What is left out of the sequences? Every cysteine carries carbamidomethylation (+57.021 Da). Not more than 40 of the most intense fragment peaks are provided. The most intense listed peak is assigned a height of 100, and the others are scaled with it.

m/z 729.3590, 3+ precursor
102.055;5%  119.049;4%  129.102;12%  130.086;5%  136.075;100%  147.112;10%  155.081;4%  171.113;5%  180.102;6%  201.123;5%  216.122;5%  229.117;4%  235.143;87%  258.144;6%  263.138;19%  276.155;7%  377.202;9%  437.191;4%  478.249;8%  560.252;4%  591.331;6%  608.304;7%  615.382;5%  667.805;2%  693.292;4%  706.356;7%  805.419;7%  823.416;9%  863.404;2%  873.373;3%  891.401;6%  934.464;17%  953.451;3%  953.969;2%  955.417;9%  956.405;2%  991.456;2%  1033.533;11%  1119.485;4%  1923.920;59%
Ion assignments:
y_1	147.112
y_2	276.155
y_3	377.202
y_4	478.249
y_5	591.331
y_6	706.356
y_7	805.419
y_8	934.464
y_9	1033.533
y_15^2+	823.416
y_17	1923.920
b_2	263.138
b_8	955.417
y_1-H2O	129.102
y_1-NH3	130.086
y_2-H2O	258.144
y_3-H2O^2+	180.102
y_17-H2O^2+	953.451
a_2	235.143
TV internal	201.123
VE internal	229.117
imm E	102.055
imm Y	136.075
Possible identities:
#1 YVYDSRGNPTVEVDLTTEK [0.99]
Modified residues: none | Formula: C95H148N24O35 | Theoretical neutral mass: 2185.0539 Da | Precursor error: +0.6 ppm | Explained intensity: 86% | Precursor neutral mass: 2185.055 Da | Residues whose order the peaks leave open: Y1-V2, Y3-D4, S5-N8, P9-T10

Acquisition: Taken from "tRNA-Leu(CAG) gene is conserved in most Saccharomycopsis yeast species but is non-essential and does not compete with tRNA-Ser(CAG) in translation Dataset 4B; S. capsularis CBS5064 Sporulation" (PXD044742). The analysed material came from Saccharomycopsis capsularis. Cleaved with trypsin. MS instrument: Q Exactive. The software merged each recognised isotope cluster into one peak at charge 1.